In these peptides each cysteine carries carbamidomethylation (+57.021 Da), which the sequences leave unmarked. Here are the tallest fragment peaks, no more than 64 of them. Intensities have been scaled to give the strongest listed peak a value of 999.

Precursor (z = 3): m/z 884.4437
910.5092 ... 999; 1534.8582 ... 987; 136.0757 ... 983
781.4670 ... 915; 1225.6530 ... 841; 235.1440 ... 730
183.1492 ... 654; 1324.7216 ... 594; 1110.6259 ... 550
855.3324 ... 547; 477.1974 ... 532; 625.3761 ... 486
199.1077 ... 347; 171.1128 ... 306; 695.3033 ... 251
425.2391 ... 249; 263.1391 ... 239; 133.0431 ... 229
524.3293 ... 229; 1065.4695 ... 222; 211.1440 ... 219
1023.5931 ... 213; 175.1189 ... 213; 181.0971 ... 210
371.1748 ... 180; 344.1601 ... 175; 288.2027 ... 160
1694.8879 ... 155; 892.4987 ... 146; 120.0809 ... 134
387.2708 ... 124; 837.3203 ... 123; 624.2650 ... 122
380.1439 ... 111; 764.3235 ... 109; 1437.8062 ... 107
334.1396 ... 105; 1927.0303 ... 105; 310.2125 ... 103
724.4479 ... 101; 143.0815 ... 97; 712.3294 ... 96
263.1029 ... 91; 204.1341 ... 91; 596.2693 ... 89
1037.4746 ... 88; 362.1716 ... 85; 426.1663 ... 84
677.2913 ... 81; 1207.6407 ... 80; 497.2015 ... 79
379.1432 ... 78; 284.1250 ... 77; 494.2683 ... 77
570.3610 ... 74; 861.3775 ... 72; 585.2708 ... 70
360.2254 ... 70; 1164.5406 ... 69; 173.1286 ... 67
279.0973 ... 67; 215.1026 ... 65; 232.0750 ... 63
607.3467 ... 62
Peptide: VYPTYDFACPIVDSIEGVTHVLR
Reliability: 99%
Calculated mass: 2650.3101 Da | Precursor error: -0.3 ppm | Intensity explained: 85% | Bond coverage: 16 of 22 | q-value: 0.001 | Observed mass: 2650.309 Da
Fragment annotation: 120.0809 [Imm-F]; 133.0431 [Imm-C(cam)]; 136.0757 [Imm-Y]; 171.1128 [int. PT-CO]; 175.1189 [y1]; 181.0971 [int. PT-H2O]; 183.1492 [int. PI-CO]; 199.1077 [int. PT]; 211.1440 [int. PI]; 215.1026 [int. VD]; 232.0750 [int. AC]; 235.1440 [a2]; 263.1029 [int. DF]; 263.1391 [b2]; 279.0973 [int. YD]; 288.2027 [y2]; 310.2125 [int. PIV]; 334.1396 [int. DFA]; 344.1601 [int. YPT-H2O]; 362.1716 [int. YPT]; 371.1748 [int. CPI]; 379.1432 [int. FAC]; 380.1439 [int. TYD]; 387.2708 [y3]; 425.2391 [int. PIVD]; 426.1663 [int. YDF]; 477.1974 [int. PTYD]; 497.2015 [int. YDFA]; 524.3293 [y4]; 624.2650 [int. PTYDF]; 625.3761 [y5]; 695.3033 [int. PTYDFA]; 724.4479 [y6]; 781.4670 [y7]; 892.4987 [y8-H2O]; 910.5092 [y8]; 1023.5931 [y9]; 1110.6259 [y10]; 1207.6407 [y11-H2O]; 1225.6530 [y11]; 1324.7216 [y12]; 1437.8062 [y13]; 1534.8582 [y14]; 1694.8879 [y15]

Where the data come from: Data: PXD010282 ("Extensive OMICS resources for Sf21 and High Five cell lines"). The study covers Spodoptera frugiperda and Trichoplusia ni. Conditions of this sample: strain: Sf21; material: cells; extract: tryptic peptides, high pH reversed-phase prefractionated; method: MaxQuant Andromeda peak list, HCD FTMS. Digestion enzyme: trypsin. Charge deconvolution was applied to those fragments whose charge was readable.